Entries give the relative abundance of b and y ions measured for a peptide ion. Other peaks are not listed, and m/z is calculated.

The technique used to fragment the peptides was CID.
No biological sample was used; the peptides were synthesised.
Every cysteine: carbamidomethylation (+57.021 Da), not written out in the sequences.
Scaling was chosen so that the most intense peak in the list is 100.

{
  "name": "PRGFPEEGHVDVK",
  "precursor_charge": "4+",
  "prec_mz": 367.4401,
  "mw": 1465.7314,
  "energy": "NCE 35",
  "productMz": [147.113, 229.629, 230.642, 246.181, 254.161, 278.156, 311.183, 327.682, 336.495, 337.170, 342.677, 361.208, 392.203, 407.198, 407.860, 440.883, 456.725, 457.233, 458.251, 460.277, 504.238, 505.251, 611.286, 684.346],
  "y": [4, 9, 4, 52, 2, 15, 3, 12, 3, 57, 22, 4, 7, 7, 100, 2, 9, 1, 41, 6, 3, 44, 5, 1],
  "ann": ["y1", "b4++", "y4++", "y2", "b2", "b5++", "b3", "y6++", "b9+++", "y9+++", "b6++", "y3", "y7++", "b7++", "b11+++", "b12+++", "y8++", "y12+++", "b4", "y4", "b9++", "y9++", "b11++", "b6"]
}

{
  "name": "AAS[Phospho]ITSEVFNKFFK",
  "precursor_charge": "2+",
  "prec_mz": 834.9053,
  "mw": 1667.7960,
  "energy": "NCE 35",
  "productMz": [294.181, 310.080, 423.164, 441.250, 465.266, 524.212, 529.787, 569.345, 573.303, 614.784, 623.827, 680.369, 683.388, 688.318, 740.286, 761.853, 763.868, 799.387, 929.524, 986.423, 1058.567, 1100.466, 1145.599, 1228.561, 1246.647, 1359.731, 1375.629, 1522.698],
  "y": [7, 4, 1, 27, 1, 5, 3, 12, 5, 6, 14, 65, 31, 11, 100, 13, 43, 16, 23, 4, 15, 3, 26, 6, 30, 10, 4, 9],
  "ann": ["y2", "b3", "b4", "y3", "y7++", "b5", "y8++", "y4", "y9++", "b11++", "y10++", "y11++", "y5", "b12++", "b7", "b13++", "y12++", "y13++", "y7", "b9", "y8", "b10", "y9", "b11", "y10", "y11", "b12", "b13"]
}

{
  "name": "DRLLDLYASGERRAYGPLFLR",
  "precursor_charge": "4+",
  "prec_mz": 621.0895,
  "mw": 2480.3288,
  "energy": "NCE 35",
  "productMz": [416.916, 435.271, 498.303, 515.943, 531.627, 546.819, 548.355, 585.981, 613.330, 623.676, 624.870, 645.408, 662.018, 683.029, 699.713, 702.430, 717.902, 726.414, 732.052, 737.408, 761.418, 769.746, 789.441, 796.936, 889.478, 936.530, 1233.611],
  "y": [100, 11, 17, 11, 11, 11, 11, 11, 67, 11, 6, 17, 28, 22, 28, 17, 11, 44, 44, 78, 17, 50, 22, 11, 11, 6, 11],
  "ann": ["y10+++", "y3", "b4", "b13+++", "y14+++", "y9++", "y4", "y15+++", "b5", "y16+++", "y10++", "y5", "y17+++", "b18+++", "y18+++", "y6", "y12++", "b6", "b19+++", "y19+++", "y13++", "b20+++", "y20+++", "y14++", "b7", "y8", "b11"]
}

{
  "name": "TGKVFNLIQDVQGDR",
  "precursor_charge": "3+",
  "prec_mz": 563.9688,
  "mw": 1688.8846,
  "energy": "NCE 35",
  "productMz": [175.119, 238.117, 287.171, 287.651, 290.146, 345.164, 347.167, 380.721, 386.240, 409.194, 437.263, 465.736, 475.226, 501.293, 522.278, 533.308, 574.294, 579.299, 608.340, 647.351, 652.833, 672.370, 689.321, 700.880, 758.394, 760.435, 817.380, 873.519, 930.464, 1001.578, 1116.605, 1215.673],
  "y": [2, 1, 11, 2, 1, 2, 23, 17, 3, 30, 49, 12, 35, 27, 4, 6, 11, 4, 20, 5, 3, 25, 36, 3, 6, 68, 100, 25, 3, 2, 2, 1],
  "ann": ["y1", "y4++", "b3", "y5++", "y2", "y6++", "y3", "b7++", "b4", "y7++", "b8++", "y8++", "y4", "b9++", "y9++", "b5", "y5", "y10++", "b11++", "b6", "y11++", "b12++", "y6", "b13++", "b14++", "b7", "y7", "b8", "y8", "b9", "b10", "b11"]
}

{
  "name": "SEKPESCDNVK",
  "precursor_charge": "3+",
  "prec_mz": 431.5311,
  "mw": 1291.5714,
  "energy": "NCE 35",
  "productMz": [147.113, 173.092, 217.082, 246.181, 286.140, 318.145, 329.656, 345.177, 360.224, 361.661, 409.671, 426.182, 442.230, 474.708, 475.251, 524.206, 538.756, 571.272, 573.740, 603.277, 635.282, 658.304, 722.314, 948.409],
  "y": [3, 1, 21, 7, 4, 8, 8, 2, 8, 11, 17, 1, 4, 5, 23, 6, 100, 8, 6, 18, 11, 2, 6, 2],
  "ann": ["y1", "b3++", "b2", "y2", "b5++", "y5++", "b6++", "b3", "y3", "y6++", "b7++", "y7++", "b4", "y8++", "y4", "b9++", "y9++", "b5", "b10++", "y10++", "y5", "b6", "y6", "y8"]
}

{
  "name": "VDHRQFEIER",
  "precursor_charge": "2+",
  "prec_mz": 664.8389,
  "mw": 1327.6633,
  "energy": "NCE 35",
  "productMz": [417.246, 557.791, 636.321, 912.432, 1154.559],
  "y": [2, 100, 3, 2, 2],
  "ann": ["y3", "y8++", "b5", "b7", "b9"]
}

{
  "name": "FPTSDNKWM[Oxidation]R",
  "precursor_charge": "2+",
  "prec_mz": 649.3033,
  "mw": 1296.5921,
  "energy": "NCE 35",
  "productMz": [245.128, 346.176, 433.208, 476.719, 488.730, 508.234, 527.243, 548.235, 562.247, 575.769, 636.329, 662.278, 750.372, 790.373, 865.398, 952.431, 1053.478, 1123.488, 1150.531],
  "y": [12, 6, 12, 12, 6, 29, 53, 100, 12, 82, 24, 6, 35, 18, 18, 29, 29, 12, 6],
  "ann": ["b2", "b3", "b4", "y7++", "b8++", "y3", "y8++", "b5", "b9++", "y9++", "y4", "b6", "y5", "b7", "y6", "y7", "y8", "b9", "y9"]
}

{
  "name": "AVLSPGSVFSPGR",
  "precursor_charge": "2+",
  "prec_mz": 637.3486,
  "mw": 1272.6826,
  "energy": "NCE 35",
  "productMz": [284.197, 329.193, 371.229, 416.225, 452.238, 468.282, 495.754, 525.303, 552.296, 563.294, 601.830, 612.335, 662.362, 711.404, 749.394, 806.416, 858.472, 903.468, 945.504, 990.500, 1103.584],
  "y": [7, 16, 25, 19, 46, 1, 37, 2, 41, 23, 2, 3, 7, 10, 4, 6, 10, 100, 11, 26, 8],
  "ann": ["b3", "y3", "b4", "y4", "y9++", "b5", "y10++", "b6", "y11++", "y5", "y12++", "b7", "y6", "b8", "y7", "y8", "b9", "y9", "b10", "y10", "y11"]
}

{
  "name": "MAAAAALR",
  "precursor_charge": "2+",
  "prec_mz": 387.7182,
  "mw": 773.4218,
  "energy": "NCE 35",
  "productMz": [175.119, 203.085, 215.642, 274.122, 286.679, 288.203, 345.159, 359.240, 416.196, 430.277, 487.233, 501.314, 572.352, 600.317, 643.389],
  "y": [26, 37, 1, 24, 7, 4, 20, 24, 10, 37, 3, 31, 100, 2, 24],
  "ann": ["y1", "b2", "y4++", "b3", "y6++", "y2", "b4", "y3", "b5", "y4", "b6", "y5", "y6", "b7", "y7"]
}

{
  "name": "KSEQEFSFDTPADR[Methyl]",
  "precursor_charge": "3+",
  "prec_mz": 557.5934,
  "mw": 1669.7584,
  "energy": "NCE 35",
  "productMz": [189.135, 237.121, 287.153, 304.162, 345.177, 375.199, 418.693, 461.717, 472.251, 473.235, 492.227, 535.251, 549.741, 573.299, 600.264, 602.278, 648.791, 688.326, 741.823, 749.346, 835.394, 836.378, 922.427, 983.447, 1098.474, 1199.521],
  "y": [4, 18, 8, 2, 6, 10, 22, 4, 67, 12, 8, 3, 18, 16, 100, 12, 2, 21, 1, 16, 4, 30, 2, 11, 4, 7],
  "ann": ["y1", "b4++", "y5++", "y2", "b3", "y3", "b7++", "y8++", "y4", "b4", "b8++", "y9++", "b9++", "y5", "b10++", "b5", "b11++", "y6", "b13++", "b6", "y7", "b7", "y8", "b8", "b9", "b10"]
}

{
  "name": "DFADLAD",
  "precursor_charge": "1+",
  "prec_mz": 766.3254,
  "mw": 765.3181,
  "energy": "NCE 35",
  "productMz": [334.140, 433.193, 449.167, 504.230, 562.251, 633.288, 651.298],
  "y": [2, 2, 7, 3, 49, 100, 2],
  "ann": ["b3", "y4", "b4", "y5", "b5", "b6", "y6"]
}

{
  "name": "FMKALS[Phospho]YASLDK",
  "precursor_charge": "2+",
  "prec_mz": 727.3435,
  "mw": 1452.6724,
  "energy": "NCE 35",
  "productMz": [262.140, 279.116, 375.224, 407.211, 432.181, 461.201, 462.256, 478.248, 488.723, 496.719, 524.242, 533.293, 540.235, 588.289, 591.332, 596.777, 653.809, 654.291, 696.356, 863.355, 921.394, 976.439, 992.431, 1047.476, 1079.463, 1175.571, 1192.547, 1307.574],
  "y": [19, 12, 16, 23, 2, 6, 61, 42, 6, 5, 2, 33, 24, 100, 67, 12, 16, 24, 96, 57, 7, 18, 8, 48, 8, 15, 9, 30],
  "ann": ["y2", "b2", "y3", "b3", "y7++", "b7++", "y4", "b4", "y8++", "b8++", "y9++", "y5", "b9++", "y10++", "b5", "b10++", "y11++", "b11++", "y6", "y7", "b7", "y8", "b8", "y9", "b9", "y10", "b10", "b11"]
}